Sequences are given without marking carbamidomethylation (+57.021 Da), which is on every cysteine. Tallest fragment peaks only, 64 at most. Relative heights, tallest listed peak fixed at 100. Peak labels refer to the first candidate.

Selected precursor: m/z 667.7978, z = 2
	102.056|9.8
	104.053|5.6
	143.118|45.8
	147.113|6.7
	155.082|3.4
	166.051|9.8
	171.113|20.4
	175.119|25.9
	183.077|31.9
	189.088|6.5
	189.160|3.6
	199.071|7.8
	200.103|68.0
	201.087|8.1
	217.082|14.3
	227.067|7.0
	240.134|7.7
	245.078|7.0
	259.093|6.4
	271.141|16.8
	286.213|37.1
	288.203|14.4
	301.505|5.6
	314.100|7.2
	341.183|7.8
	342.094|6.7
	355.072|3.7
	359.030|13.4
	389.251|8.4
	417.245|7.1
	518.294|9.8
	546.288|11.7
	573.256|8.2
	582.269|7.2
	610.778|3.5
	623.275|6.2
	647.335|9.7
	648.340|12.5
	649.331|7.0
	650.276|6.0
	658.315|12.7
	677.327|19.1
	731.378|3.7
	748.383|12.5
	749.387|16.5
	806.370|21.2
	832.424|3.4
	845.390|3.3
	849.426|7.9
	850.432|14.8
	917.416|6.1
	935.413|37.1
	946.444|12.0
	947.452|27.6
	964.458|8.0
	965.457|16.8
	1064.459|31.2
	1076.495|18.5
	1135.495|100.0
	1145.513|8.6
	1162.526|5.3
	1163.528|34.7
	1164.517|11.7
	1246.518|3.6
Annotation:
175.119 → y(1)
288.203 → y(2)
417.245 → y(3)
546.288 → y(4)
677.327 → y(5)
806.370 → y(6)
935.413 → y(7)
1064.459 → y(8)
1135.495 → y(9)
200.103 → b(2)
271.141 → b(3)
1246.518 → y(10)-NH3
623.275 → y(10)-H2O²⁺
183.077 → b(2)-NH3
201.087 → internal-AE
259.093 → internal-EE
102.056 → immonium E
104.053 → immonium M
Peptide matches:
#1 AQAEEEMEEIR: confident, 99%
Molecular formula: C53H87N15O23S | Calculated monoisotopic mass: 1333.5820 Da | Error: -0.7 ppm | Share of listed intensity explained: 45% | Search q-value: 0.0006 | Protein: peptidylprolyl isomerase (FKBP15, A0A8V1AII9) | Taxon: Gallus gallus | Measured neutral mass: 1333.581 Da

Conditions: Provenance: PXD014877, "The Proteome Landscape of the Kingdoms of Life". Conditions of this sample: organism: Gallus gallus; fraction: high-pH fraction 7. Peptides were produced with trypsin as the protease. The instrument was Q Exactive, and the fragmentation method was HCD.